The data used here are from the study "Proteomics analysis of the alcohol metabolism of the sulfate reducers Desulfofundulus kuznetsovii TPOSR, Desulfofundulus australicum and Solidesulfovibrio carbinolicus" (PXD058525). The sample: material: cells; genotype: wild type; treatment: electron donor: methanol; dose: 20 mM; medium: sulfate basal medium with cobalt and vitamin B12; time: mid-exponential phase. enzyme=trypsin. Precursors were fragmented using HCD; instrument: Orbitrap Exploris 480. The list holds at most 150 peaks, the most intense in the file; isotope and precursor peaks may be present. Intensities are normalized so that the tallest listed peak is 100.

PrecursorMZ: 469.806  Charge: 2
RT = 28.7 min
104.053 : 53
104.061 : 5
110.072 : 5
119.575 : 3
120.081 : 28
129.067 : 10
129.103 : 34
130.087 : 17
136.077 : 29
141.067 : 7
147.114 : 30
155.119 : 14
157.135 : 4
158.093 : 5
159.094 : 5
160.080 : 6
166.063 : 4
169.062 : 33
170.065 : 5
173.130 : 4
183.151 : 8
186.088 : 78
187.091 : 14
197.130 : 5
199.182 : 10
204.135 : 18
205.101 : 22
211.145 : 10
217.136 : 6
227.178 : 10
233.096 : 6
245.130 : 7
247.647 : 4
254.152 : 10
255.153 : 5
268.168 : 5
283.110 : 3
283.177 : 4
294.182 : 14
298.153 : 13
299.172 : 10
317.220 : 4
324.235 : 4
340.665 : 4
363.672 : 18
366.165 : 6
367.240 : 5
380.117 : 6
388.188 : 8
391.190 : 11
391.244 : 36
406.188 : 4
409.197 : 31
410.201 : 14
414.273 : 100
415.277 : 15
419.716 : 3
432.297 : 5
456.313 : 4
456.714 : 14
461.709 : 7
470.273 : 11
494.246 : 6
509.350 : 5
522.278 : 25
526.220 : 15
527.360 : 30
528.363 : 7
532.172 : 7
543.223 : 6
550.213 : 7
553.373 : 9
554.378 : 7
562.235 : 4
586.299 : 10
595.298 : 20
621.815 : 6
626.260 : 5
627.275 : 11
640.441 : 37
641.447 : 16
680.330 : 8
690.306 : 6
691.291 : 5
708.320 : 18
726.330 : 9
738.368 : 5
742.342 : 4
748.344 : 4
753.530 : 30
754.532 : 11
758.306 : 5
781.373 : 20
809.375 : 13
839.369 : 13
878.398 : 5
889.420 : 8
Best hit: GQILLPLGK (prob. 99%)
Elemental formula: C44H79N11O11; Calculated mass: 937.5961 Da; Explained intensity: 39%; Bond coverage: 7 of 8; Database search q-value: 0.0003; Source protein: Elongation factor G (C3Y92_19550, A0A4P6HPS9); Measured neutral mass: 937.597 Da; Peptide ends: one end was not made by the enzyme; Residues the ladder does not order: G1-Q2
Ion assignments: 147.114 = y1 | 204.135 = y2 | 317.220 = y3 | 414.273 = y4 | 527.360 = y5 | 640.441 = y6 | 753.530 = y7 | 186.088 = b2 | 299.172 = b3 | 129.103 = y1-H2O | 130.087 = y1-NH3 | 169.062 = b2-NH3 | 158.093 = a2 | 268.168 = int PLG | 170.065 = b2-NH3 isotope | 187.091 = b2 isotope | 415.277 = y4 isotope | 528.363 = y5 isotope | 641.447 = y6 isotope | 754.532 = y7 isotope